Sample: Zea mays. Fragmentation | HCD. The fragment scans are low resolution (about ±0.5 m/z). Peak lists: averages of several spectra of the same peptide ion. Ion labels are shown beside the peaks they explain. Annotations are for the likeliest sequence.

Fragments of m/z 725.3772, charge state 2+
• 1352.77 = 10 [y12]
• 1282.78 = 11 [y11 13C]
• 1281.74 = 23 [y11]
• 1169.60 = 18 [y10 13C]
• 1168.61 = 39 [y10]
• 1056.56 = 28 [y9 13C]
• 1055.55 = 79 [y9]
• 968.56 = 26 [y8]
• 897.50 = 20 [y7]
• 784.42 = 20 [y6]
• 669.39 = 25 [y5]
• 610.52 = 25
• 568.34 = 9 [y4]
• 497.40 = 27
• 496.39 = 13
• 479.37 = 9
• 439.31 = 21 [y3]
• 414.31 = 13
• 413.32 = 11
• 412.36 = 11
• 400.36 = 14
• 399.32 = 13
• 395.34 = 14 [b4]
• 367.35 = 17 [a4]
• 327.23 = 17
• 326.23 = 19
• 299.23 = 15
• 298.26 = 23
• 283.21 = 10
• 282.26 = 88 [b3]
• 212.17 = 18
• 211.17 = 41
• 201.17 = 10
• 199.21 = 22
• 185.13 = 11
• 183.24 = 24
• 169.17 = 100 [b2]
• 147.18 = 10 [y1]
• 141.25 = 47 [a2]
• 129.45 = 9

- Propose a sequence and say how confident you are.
  PALLSALDTEYEK 0.99

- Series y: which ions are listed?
  y1, y3, y4, y5, y6, y7, y8, y9, y10, y11 and y12.

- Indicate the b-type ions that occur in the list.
  b2, b3 and b4.